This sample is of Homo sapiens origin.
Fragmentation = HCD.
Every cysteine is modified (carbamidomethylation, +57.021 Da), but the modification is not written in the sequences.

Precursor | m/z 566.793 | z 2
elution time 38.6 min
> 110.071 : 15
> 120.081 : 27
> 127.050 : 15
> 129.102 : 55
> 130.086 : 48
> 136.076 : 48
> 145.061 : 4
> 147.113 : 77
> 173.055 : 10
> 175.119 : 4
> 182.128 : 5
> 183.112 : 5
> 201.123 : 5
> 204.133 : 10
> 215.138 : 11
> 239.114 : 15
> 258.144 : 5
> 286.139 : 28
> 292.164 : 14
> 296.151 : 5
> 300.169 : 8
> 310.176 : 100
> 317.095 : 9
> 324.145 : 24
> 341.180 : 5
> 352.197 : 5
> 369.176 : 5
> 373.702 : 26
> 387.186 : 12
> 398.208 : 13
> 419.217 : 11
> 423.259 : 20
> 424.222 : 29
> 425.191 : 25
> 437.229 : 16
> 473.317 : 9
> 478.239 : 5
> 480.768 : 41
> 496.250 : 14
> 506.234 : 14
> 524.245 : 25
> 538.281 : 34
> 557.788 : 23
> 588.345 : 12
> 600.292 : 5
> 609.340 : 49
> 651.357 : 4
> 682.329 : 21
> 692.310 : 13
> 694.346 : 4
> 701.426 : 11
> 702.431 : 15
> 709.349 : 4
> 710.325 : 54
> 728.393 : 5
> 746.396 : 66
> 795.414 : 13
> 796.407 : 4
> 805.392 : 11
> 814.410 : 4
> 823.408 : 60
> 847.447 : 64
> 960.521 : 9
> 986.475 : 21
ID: GDLTHWIYK (confidence 99%)
Modifications: none; Chemical formula: C54H77N13O14; Calculated monoisotopic mass: 1131.5713 Da; Intensity explained: 86%; Source protein: Adenosylhomocysteinase 3 (AHCYL2, Q96HN2); Position in protein: 312-320; Species: Homo sapiens; Residues the ladder does not order: none
Fragment annotation: 110.071 imm(H) | 129.102 y1-H2O | 130.086 y1-NH3 | 136.076 imm(Y) | 145.061 a2 | 147.113 y1 | 173.055 b2 | 215.138 internal LT | 239.114 internal TH | 258.144 a3 | 286.139 b3 | 292.164 y2-H2O | 296.151 internal HW-CO | 300.169 internal WI | 310.176 y2 | 324.145 internal HW | 352.197 internal LTH | 369.176 b4-H2O | 373.702 y5²⁺ | 387.186 b4 | 423.259 y3 | 424.222 y6²⁺ | 425.191 internal THW | 437.229 internal HWI | 480.768 y7²⁺ | 496.250 a5 | 506.234 b5-H2O | 524.245 b5 | 538.281 y8²⁺ | 557.788 precursor-H2O²⁺ | 600.292 internal HWIY | 609.340 y4 | 682.329 a6 | 692.310 b6-H2O | 710.325 b6 | 746.396 y5 | 795.414 a7 | 805.392 b7-H2O | 823.408 b7 | 847.447 y6 | 960.521 y7 | 986.475 b8